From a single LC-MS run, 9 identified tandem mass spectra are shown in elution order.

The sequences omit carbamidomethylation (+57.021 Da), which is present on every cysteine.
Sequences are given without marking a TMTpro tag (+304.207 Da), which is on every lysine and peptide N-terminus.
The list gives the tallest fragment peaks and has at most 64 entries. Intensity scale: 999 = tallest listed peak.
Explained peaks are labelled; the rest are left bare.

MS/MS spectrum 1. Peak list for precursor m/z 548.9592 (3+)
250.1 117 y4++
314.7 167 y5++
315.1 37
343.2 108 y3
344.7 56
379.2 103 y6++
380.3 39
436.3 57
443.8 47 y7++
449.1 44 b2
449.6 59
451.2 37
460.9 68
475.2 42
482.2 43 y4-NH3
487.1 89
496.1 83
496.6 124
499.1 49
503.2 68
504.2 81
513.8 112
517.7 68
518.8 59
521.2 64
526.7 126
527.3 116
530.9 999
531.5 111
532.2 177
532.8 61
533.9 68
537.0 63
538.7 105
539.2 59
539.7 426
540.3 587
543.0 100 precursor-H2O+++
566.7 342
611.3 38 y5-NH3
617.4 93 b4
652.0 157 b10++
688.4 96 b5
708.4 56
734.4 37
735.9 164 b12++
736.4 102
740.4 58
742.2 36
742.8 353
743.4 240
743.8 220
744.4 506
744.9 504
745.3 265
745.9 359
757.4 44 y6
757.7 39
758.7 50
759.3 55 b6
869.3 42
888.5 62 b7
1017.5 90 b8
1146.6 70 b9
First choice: SGPAAAEEERPAR
Reliability: 99%
Could also be: nothing close
Theoretical neutral mass: 1643.8552 Da | Mass error: +0.4 ppm | Explained intensity: 18% | Bond coverage: 9 of 12 | Stretches of unproven order: S1-G2, P3-A4, P11-A12

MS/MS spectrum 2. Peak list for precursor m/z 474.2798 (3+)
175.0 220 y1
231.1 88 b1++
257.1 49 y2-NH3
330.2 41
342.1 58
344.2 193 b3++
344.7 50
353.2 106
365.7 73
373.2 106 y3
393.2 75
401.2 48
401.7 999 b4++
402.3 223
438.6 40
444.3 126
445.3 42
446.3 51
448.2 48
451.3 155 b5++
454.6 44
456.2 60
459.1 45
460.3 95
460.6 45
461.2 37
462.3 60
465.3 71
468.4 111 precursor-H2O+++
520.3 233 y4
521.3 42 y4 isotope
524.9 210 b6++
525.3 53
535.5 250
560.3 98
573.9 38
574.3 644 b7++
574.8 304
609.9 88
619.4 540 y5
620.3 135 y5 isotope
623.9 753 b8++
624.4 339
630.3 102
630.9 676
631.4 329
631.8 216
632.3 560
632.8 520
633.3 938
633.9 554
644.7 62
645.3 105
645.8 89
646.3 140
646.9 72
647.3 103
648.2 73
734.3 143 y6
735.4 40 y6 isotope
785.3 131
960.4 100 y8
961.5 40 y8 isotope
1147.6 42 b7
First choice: RPEDVFVVR
Reliability: 99%
Could also be: nothing close
Theoretical neutral mass: 1419.8159 Da | Mass error: +1.2 ppm | Explained intensity: 40% | Bond coverage: 7 of 8 | Stretches of unproven order: P2-E3

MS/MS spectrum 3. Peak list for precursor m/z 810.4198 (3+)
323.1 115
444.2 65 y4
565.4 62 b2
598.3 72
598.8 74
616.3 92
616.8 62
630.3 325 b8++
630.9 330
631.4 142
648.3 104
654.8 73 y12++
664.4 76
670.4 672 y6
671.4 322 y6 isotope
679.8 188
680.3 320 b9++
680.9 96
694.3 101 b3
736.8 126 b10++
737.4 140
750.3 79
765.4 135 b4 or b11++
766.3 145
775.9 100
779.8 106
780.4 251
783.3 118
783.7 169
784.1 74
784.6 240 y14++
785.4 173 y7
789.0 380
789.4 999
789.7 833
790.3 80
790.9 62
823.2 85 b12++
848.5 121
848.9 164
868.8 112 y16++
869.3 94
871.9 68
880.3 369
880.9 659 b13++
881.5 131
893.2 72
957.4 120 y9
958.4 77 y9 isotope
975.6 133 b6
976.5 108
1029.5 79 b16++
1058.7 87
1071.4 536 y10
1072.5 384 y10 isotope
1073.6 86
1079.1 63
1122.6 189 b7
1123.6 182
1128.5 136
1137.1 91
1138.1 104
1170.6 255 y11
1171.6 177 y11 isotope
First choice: M[Oxidation]IEAPIFHVNGDDPEAVVR
Reliability: 99%
Could also be: nothing close
Theoretical neutral mass: 2428.2381 Da | Mass error: -0.2 ppm | Explained intensity: 44% | Bond coverage: 12 of 18 | Stretches of unproven order: M1-I2, A4-P5, G11-D12, P14-E15, V17-R19

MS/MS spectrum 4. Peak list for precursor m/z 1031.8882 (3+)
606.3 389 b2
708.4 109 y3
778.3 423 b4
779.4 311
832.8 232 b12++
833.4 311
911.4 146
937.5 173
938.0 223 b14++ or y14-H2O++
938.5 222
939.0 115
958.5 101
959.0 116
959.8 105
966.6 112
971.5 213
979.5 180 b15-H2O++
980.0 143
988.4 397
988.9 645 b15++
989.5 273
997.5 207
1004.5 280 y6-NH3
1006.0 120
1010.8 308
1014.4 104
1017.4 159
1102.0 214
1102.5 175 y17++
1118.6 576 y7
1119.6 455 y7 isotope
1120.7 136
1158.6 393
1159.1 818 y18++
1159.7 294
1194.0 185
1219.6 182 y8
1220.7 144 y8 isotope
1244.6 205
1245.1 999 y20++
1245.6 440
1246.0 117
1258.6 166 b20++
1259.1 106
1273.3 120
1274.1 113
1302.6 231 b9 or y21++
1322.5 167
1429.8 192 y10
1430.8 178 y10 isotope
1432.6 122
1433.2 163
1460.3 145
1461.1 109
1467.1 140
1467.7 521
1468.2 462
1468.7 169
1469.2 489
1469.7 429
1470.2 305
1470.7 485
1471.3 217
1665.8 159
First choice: WDGDLGRPTAYQPLTPEIAEQK
Reliability: 99%
Could also be: nothing close
Theoretical neutral mass: 3092.6428 Da | Mass error: -0.0 ppm | Explained intensity: 40% | Bond coverage: 8 of 21 | Stretches of unproven order: W1-D2, G3-D4, G6-Q12, P13-L14, P16-A19, Q21-K22

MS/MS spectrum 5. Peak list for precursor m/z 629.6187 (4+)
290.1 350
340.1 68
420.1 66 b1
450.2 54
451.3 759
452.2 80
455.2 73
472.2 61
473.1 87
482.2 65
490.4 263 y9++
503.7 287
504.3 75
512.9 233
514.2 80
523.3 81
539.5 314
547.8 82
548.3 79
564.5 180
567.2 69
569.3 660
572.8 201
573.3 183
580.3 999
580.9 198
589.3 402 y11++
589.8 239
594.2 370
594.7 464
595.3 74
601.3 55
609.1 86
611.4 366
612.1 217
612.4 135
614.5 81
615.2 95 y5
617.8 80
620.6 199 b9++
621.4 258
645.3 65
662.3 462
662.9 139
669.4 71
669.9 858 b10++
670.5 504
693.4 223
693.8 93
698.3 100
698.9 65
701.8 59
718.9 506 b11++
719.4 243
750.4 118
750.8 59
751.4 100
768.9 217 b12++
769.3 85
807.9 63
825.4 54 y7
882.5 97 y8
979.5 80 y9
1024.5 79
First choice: DIRPVADAPVPTPGPLEVLVR
Reliability: 90%
Could also be: nothing close
Theoretical neutral mass: 2514.4494 Da | Mass error: -1.5 ppm | Explained intensity: 22% | Bond coverage: 8 of 20 | Stretches of unproven order: I2-P9, P15-L16, E17-R21

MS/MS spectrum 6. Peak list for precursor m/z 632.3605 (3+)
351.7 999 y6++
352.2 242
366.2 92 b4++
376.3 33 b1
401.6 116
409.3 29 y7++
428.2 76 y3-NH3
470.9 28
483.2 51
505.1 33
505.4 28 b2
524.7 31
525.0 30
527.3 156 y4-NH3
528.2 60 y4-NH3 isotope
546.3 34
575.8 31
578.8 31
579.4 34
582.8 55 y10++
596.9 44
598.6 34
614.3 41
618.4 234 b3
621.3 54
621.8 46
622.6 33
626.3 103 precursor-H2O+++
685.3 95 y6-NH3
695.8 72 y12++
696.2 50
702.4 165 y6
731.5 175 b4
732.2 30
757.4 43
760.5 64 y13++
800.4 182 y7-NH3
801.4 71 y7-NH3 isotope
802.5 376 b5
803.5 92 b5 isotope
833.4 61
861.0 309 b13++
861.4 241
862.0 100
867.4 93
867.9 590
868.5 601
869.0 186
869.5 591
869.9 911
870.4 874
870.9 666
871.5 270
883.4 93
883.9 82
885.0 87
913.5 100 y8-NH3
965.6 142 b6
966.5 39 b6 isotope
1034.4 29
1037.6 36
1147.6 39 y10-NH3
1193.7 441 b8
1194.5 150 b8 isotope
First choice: AELLAYLDSAVNRR
Reliability: 99%
Could also be: nothing close
Theoretical neutral mass: 1894.0597 Da | Mass error: -0.0 ppm | Explained intensity: 40% | Bond coverage: 9 of 13 | Stretches of unproven order: S9-R13

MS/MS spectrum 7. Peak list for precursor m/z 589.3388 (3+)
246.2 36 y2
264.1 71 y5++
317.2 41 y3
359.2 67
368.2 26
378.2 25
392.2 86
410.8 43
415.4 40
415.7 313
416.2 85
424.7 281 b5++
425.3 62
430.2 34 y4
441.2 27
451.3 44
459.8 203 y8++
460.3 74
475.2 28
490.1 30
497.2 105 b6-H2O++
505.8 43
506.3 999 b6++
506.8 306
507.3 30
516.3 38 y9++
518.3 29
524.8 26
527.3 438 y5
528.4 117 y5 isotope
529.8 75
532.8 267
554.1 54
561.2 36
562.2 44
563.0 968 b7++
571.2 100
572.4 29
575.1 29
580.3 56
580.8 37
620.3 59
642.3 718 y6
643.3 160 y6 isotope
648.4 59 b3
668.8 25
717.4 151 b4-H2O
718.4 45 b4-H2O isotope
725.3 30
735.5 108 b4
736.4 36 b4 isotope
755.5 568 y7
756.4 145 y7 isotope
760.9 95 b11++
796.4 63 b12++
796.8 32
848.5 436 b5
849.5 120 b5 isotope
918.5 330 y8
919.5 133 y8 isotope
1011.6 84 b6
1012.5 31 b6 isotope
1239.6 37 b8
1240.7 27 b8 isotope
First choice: TLESLYLDPLAAR
Reliability: 99%
Could also be: nothing close
Theoretical neutral mass: 1764.9946 Da | Mass error: -0.0 ppm | Explained intensity: 75% | Bond coverage: 10 of 12 | Stretches of unproven order: T1-E3

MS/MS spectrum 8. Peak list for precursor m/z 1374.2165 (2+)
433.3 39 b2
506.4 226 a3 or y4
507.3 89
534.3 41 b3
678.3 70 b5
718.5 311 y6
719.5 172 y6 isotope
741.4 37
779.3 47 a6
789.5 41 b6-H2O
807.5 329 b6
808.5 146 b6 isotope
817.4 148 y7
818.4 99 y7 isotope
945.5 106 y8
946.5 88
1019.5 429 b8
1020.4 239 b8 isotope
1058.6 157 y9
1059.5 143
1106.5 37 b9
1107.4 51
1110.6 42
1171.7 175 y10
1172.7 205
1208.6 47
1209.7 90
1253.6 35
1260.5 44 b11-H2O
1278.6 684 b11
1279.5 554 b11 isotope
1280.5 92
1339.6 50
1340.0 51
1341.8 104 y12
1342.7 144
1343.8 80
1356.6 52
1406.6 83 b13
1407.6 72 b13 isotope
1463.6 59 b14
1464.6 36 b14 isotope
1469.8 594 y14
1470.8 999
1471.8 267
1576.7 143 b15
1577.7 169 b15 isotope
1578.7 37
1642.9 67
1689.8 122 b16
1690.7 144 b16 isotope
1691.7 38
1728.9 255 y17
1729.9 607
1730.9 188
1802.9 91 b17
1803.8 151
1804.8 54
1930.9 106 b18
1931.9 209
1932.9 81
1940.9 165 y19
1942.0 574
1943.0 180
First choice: GATGSEPDSGDGAGILLQVPDAFLR
Reliability: 99%
Could also be: nothing close
Theoretical neutral mass: 2746.4098 Da | Mass error: +3.1 ppm | Explained intensity: 57% | Bond coverage: 14 of 24 | Stretches of unproven order: G1-A2, G4-S5, P7-D8, G10-D11, G12-A13, P20-R25

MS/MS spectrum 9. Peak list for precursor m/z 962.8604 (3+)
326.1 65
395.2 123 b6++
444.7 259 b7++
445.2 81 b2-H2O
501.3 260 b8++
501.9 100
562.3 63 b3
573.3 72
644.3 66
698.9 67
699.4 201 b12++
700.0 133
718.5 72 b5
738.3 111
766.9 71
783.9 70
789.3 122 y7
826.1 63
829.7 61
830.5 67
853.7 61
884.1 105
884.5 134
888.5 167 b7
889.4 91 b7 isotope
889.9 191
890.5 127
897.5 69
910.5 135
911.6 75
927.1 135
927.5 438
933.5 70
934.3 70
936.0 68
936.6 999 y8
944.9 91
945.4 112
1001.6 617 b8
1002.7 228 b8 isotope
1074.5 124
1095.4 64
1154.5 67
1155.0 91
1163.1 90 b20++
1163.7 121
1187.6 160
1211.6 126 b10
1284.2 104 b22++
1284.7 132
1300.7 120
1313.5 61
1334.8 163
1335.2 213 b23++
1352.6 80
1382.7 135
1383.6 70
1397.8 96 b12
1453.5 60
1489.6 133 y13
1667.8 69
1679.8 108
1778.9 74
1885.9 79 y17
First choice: SAVGVAVLPLDAPVEVEFQVELTEA
Reliability: 90%
Could also be: nothing close
Theoretical neutral mass: 2885.5598 Da | Mass error: -0.2 ppm | Explained intensity: 48% | Bond coverage: 12 of 24 | Stretches of unproven order: S1-V3, G4-V5, P9-L10, D11-A12, P13-E17, Q19-V20, E21-L22, E24-A25

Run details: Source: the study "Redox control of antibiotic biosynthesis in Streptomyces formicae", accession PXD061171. Species sampled: Streptomyces formicae. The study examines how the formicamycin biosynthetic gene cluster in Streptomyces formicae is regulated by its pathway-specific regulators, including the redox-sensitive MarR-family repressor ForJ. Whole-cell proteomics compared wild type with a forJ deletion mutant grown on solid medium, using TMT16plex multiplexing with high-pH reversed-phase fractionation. The sample: material: whole-cell biomass; medium: SFM agar; time: 5 days growth. The digesting enzyme was trypsin. The fragmentation method was CID, and the measurements were made on Orbitrap Eclipse. Fragment m/z values are accurate only to about 0.5.